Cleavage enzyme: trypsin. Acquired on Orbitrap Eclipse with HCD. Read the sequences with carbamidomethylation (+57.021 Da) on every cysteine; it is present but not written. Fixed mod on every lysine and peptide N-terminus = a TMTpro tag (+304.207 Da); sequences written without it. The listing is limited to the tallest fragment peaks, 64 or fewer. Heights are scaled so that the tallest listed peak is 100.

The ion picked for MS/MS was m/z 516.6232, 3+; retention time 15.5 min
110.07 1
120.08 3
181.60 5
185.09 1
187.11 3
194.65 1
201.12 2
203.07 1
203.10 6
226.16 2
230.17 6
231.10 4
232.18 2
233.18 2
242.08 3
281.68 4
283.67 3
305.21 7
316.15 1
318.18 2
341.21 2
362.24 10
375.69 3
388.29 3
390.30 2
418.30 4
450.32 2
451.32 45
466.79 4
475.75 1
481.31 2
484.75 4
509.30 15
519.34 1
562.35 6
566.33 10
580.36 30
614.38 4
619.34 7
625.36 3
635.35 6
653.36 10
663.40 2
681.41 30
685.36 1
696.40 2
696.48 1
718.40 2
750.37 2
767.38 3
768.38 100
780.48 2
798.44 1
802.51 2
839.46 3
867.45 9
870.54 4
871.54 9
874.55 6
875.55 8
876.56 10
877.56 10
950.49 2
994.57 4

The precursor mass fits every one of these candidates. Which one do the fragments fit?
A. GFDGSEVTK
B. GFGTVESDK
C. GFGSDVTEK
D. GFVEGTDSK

C.

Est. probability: 0.99
Fragment annotation:
* 120.08 = imm(F)
* 201.12 = int. VT
* 203.07 = int. SD
* 203.10 = int. TE-CO
* 226.16 = y1++
* 231.10 = int. TE
* 281.68 = y2-H2O++
* 305.21 = tag ion
* 316.15 = int. DVT
* 341.21 = y3++
* 362.24 = b1
* 451.32 = y1
* 481.31 = a2
* 509.30 = b2
* 562.35 = y2-H2O
* 566.33 = b3
* 580.36 = y2
* 625.36 = a4
* 635.35 = b4-H2O
* 653.36 = b4
* 663.40 = y3-H2O
* 681.41 = y3
* 750.37 = b5-H2O
* 768.38 = b5
* 780.48 = y4
* 839.46 = a6
* 867.45 = b6
* 950.49 = b7-H2O